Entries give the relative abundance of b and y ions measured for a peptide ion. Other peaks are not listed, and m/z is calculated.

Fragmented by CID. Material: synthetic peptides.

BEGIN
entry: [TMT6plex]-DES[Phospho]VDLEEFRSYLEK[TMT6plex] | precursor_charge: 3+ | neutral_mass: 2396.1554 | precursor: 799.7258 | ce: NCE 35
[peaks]
  345.197=60 [b1]
  376.276=150 [y1]
  474.240=60 [b2]
  505.318=50 [y2]
  512.803=50 [y6^2]
  586.337=210 [y7^2]
  618.402=60 [y3]
  641.238=60 [b3]
  650.859=180 [y8^2]
  715.380=90 [y9^2]
  765.340=80 [b10^2]
  771.922=1000 [y10^2]
  781.466=210 [y4]
  829.435=120 [y11^2]
  855.333=100 [b5]
  868.498=60 [y5]
  878.970=230 [y12^2]
  890.387=20 [b12^2]
  946.929=20 [b13^2]
  962.469=120 [y13^2]
  968.418=30 [b6]
  1011.451=50 [b14^2]
  1024.599=20 [y6]
  1026.990=60 [y14^2]
  1097.460=40 [b7]
  1226.503=30 [b8]
END

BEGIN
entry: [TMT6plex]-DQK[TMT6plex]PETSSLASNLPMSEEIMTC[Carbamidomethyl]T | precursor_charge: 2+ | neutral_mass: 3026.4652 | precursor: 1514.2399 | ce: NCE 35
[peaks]
  473.256=10 [b2]
  754.311=10 [y6]
  801.941=40 [b11^2]
  830.514=290 [b3]
  858.962=180 [b12^2]
  883.354=30 [y7]
  915.504=270 [b13^2]
  964.030=10 [b14^2]
  970.386=20 [y8]
  1029.551=100 [b15^2]
  1056.609=140 [b5]
  1073.067=90 [b16^2]
  1137.588=170 [b17^2]
  1157.657=80 [b6]
  1198.479=320 [y10]
  1202.109=550 [b18^2]
  1244.689=120 [b7]
  1258.651=470 [b19^2]
  1311.563=50 [y11]
  1324.172=330 [b20^2]
  1331.721=80 [b8]
  1374.695=160 [b21^2]
  1425.606=20 [y12]
  1444.805=230 [b9]
  1454.711=130 [b22^2]
  1515.842=80 [b10]
  1583.675=30 [y14]
  1602.874=90 [b11]
  1696.759=20 [y15]
  1716.917=390 [b12]
  1830.001=1000 [b13]
  1870.823=10 [y17]
END

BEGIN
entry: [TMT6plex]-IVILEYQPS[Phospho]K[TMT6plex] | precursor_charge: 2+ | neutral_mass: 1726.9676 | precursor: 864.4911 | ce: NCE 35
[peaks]
  343.254=160 [b1]
  376.276=240 [y1]
  442.323=150 [b2]
  530.749=20 [y6^2]
  543.274=190 [y2]
  555.407=230 [b3]
  587.291=60 [y7^2]
  640.327=210 [y3]
  643.833=30 [y8^2]
  668.491=230 [b4]
  693.368=20 [y9^2]
  768.385=50 [y4]
  797.533=410 [b5]
  931.449=90 [y5]
  960.597=270 [b6]
  1060.491=100 [y6]
  1088.655=1000 [b7]
  1173.575=80 [y7]
  1185.708=20 [b8]
  1286.660=70 [y8]
  1352.706=20 [b9]
  1385.728=50 [y9]
END